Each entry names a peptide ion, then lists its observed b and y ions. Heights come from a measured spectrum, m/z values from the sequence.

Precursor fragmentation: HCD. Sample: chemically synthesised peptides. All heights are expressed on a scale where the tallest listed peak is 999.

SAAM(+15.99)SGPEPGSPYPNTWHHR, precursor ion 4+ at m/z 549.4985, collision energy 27
159.076 77 <b(2)>
175.119 123 <y(1)>
230.114 57 <b(3)>
312.178 58 <y(2)>
377.149 81 <b(4)>
403.197 136 <y(9)(3+)>
432.207 75 <y(10)(3+)>
464.181 46 <b(5)>
474.233 449 <y(7)(2+)>
483.565 773 <y(12)(3+)>
521.202 239 <b(6)>
555.765 82 <y(8)(2+)>
558.931 24 <y(14)(3+)>
604.291 651 <y(9)(2+)>
618.255 38 <b(7)>
635.316 29 <y(4)>
647.807 146 <y(10)(2+)>
676.318 290 <y(11)(2+)>
703.318 23 <y(19)(3+)>
724.845 999 <y(12)(2+)>
736.364 618 <y(5)>
747.298 227 <b(8)>
789.366 42 <y(13)(2+)>
850.407 27 <y(6)>
901.372 55 <b(10)>
947.459 246 <y(7)>

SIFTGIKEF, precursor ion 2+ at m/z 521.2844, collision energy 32
166.086 455 <y(1)>
201.123 839 <b(2)>
295.129 31 <y(2)>
348.192 115 <b(3)>
421.226 42 <y(7)(2+)>
423.224 756 <y(3)>
449.239 34 <b(4)>
506.261 27 <b(5)>
536.308 116 <y(4)>
593.329 598 <y(5)>
694.377 635 <y(6)>
841.445 999 <y(7)>
876.483 61 <b(8)>

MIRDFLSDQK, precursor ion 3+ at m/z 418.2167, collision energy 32
147.113 310 <y(1)>
201.120 40 <b(3)(2+)>
239.119 33 <y(4)(2+)>
245.132 23 <b(2)>
258.634 145 <b(4)(2+)>
275.171 549 <y(2)>
332.168 37 <b(5)(2+)>
390.198 153 <y(3)>
401.233 59 <b(3)>
477.230 999 <y(4)>
504.759 140 <y(8)(2+)>
516.260 823 <b(4)>
561.301 246 <y(9)(2+)>
590.314 123 <y(5)>
663.328 894 <b(5)>
737.383 14 <y(6)>
776.412 75 <b(6)>
852.410 17 <y(7)>
978.471 21 <b(8)>

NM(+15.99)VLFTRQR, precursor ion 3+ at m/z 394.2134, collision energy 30
175.119 185 <y(1)>
262.086 71 <b(2)>
280.667 54 <y(4)(2+)>
303.178 40 <y(2)>
354.201 316 <y(5)(2+)>
410.743 999 <y(6)(2+)>
460.277 657 <y(7)(2+)>
533.795 59 <y(8)(2+)>
707.395 12 <y(5)>

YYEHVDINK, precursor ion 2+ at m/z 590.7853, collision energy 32
147.113 446 <y(1)>
261.156 638 <y(2)>
327.134 491 <b(2)>
363.201 284 <y(6)(2+)>
374.240 229 <y(3)>
427.722 183 <y(7)(2+)>
456.177 89 <b(3)>
489.267 419 <y(4)>
509.254 646 <y(8)(2+)>
588.335 544 <y(5)>
593.235 332 <b(4)>
692.304 250 <b(5)>
725.394 848 <y(6)>
807.331 545 <b(6)>
854.437 999 <y(7)>
920.415 253 <b(7)>
1017.500 450 <y(8)>
1034.458 232 <b(8)>

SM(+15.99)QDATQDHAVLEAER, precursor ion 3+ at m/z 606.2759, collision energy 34
175.119 351 <y(1)>
235.075 486 <b(2)>
363.133 42 <b(3)>
375.199 287 <y(3)>
462.749 282 <y(8)(2+)>
504.241 266 <y(4)>
520.262 116 <y(9)(2+)>
551.217 31 <b(10)(2+)>
584.291 56 <y(10)(2+)>
617.325 719 <y(5)>
634.815 315 <y(11)(2+)>
670.334 430 <y(12)(2+)>
716.394 754 <y(6)>
727.847 377 <y(13)(2+)>
787.431 999 <y(7)>
791.876 174 <y(14)(2+)>
924.490 428 <y(8)>
1039.517 412 <y(9)>
1268.623 47 <y(11)>

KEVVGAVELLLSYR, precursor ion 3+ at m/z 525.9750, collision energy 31
175.119 82 <y(1)>
258.145 16 <b(2)>
269.653 26 <y(4)(2+)>
292.674 5 <b(6)(2+)>
326.195 18 <y(5)(2+)>
338.182 103 <y(2)>
342.208 33 <b(7)(2+)>
382.737 4 <y(6)(2+)>
406.729 72 <b(8)(2+)>
425.214 584 <y(3)>
456.282 28 <b(4)>
463.271 28 <b(9)(2+)>
513.303 38 <b(5)>
519.813 5 <b(10)(2+)>
538.298 999 <y(4)>
576.355 15 <b(11)(2+)>
584.340 300 <b(6)>
610.356 4 <y(11)(2+)>
619.871 3 <b(12)(2+)>
651.382 486 <y(5)>
683.409 228 <b(7)>
764.466 197 <y(6)>
812.451 477 <b(8)>
893.509 96 <y(7)>
925.535 297 <b(9)>
992.578 3 <y(8)>
1038.619 81 <b(10)>

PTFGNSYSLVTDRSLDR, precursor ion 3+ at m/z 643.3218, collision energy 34
175.119 493 <y(1)>
199.108 215 <b(2)>
323.685 69 <y(5)(2+)>
490.262 37 <y(4)>
517.241 27 <b(5)>
537.799 55 <y(9)(2+)>
581.315 101 <y(10)(2+)>
646.363 49 <y(5)>
662.846 105 <y(11)(2+)>
706.362 211 <y(12)(2+)>
761.390 57 <y(6)>
763.384 182 <y(13)(2+)>
791.895 586 <y(14)(2+)>
865.429 999 <y(15)(2+)>
877.423 27 <b(16)(2+)>
915.953 527 <y(16)(2+)>

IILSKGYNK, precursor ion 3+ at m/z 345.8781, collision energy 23
147.113 43 <y(1)>
227.175 150 <b(2)>
241.124 2 <y(4)(2+)>
261.156 27 <y(2)>
305.171 68 <y(5)(2+)>
340.259 2 <b(3)>
348.687 180 <y(6)(2+)>
405.229 999 <y(7)(2+)>
424.219 16 <y(3)>
427.292 1 <b(4)>
461.771 488 <y(8)(2+)>
481.241 190 <y(4)>
609.336 121 <y(5)>
696.367 394 <y(6)>
809.452 68 <y(7)>

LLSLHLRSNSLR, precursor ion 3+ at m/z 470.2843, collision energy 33
175.119 238 <y(1)>
227.175 61 <b(2)>
288.203 49 <y(2)>
375.235 97 <y(3)>
423.251 47 <y(7)(2+)>
491.781 103 <y(8)(2+)>
548.323 76 <y(9)(2+)>
591.839 999 <y(10)(2+)>
648.381 340 <y(11)(2+)>

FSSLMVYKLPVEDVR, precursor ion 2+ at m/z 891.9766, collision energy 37
175.119 433 <y(1)>
235.108 169 <b(2)>
274.187 840 <y(2)>
322.140 125 <b(3)>
389.214 278 <y(3)>
435.224 50 <b(4)>
518.257 97 <y(4)>
566.264 51 <b(5)>
665.333 28 <b(6)>
714.378 999 <y(6)>
827.462 568 <y(7)>
955.557 503 <y(8)>
1069.575 52 <b(9)>
1118.620 970 <y(9)>
1217.689 466 <y(10)>
1348.729 259 <y(11)>

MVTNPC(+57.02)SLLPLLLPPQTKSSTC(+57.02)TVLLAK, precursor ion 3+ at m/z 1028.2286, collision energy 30
147.113 49 <y(1)>
218.150 50 <y(2)>
231.116 324 <b(2)>
331.234 45 <y(3)>
332.164 165 <b(3)>
444.318 58 <y(4)>
446.207 161 <b(4)>
767.419 40 <y(14)(2+)>
815.945 999 <y(15)(2+)>
872.487 90 <y(16)(2+)>
903.406 50 <b(8)>
929.029 38 <y(17)(2+)>
1016.490 82 <b(9)>
1034.098 536 <y(19)(2+)>
1079.577 49 <y(10)>
1090.640 112 <y(20)(2+)>
1190.698 66 <y(22)(2+)>
1319.240 167 <y(24)(2+)>
1630.883 322 <y(15)>

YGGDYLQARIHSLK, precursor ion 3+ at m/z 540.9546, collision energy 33
147.113 83 <y(1)>
221.092 160 <b(2)>
260.197 57 <y(2)>
278.114 25 <b(3)>
347.229 121 <y(3)>
377.240 4 <y(6)(2+)>
393.140 47 <b(4)>
412.759 11 <y(7)(2+)>
476.788 51 <y(8)(2+)>
484.288 39 <y(4)>
512.746 4 <b(9)(2+)>
533.330 104 <y(9)(2+)>
556.204 2 <b(5)>
597.372 14 <y(5)>
614.862 251 <y(10)(2+)>
637.817 8 <b(11)(2+)>
669.288 3 <b(6)>
672.375 61 <y(11)(2+)>
681.333 12 <b(12)(2+)>
700.886 331 <y(12)(2+)>
729.397 999 <y(13)(2+)>
753.473 22 <y(6)>
824.510 49 <y(7)>
952.569 56 <y(8)>
1065.653 21 <y(9)>
1137.569 3 <b(10)>

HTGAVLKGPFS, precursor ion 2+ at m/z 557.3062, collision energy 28
106.050 21 <y(1)>
239.114 999 <b(2)>
253.118 59 <y(2)>
296.135 27 <b(3)>
350.171 177 <y(3)>
367.172 114 <b(4)>
382.724 13 <b(8)(2+)>
407.193 250 <y(4)>
431.251 70 <b(9)(2+)>
438.253 31 <y(9)(2+)>
466.241 184 <b(5)>
488.777 15 <y(10)(2+)>
504.785 264 <b(10)(2+)>
535.287 285 <y(5)>
579.325 225 <b(6)>
648.372 150 <y(6)>
707.420 144 <b(7)>
747.440 81 <y(7)>
764.441 64 <b(8)>
818.477 40 <y(8)>
875.499 503 <y(9)>
976.546 316 <y(10)>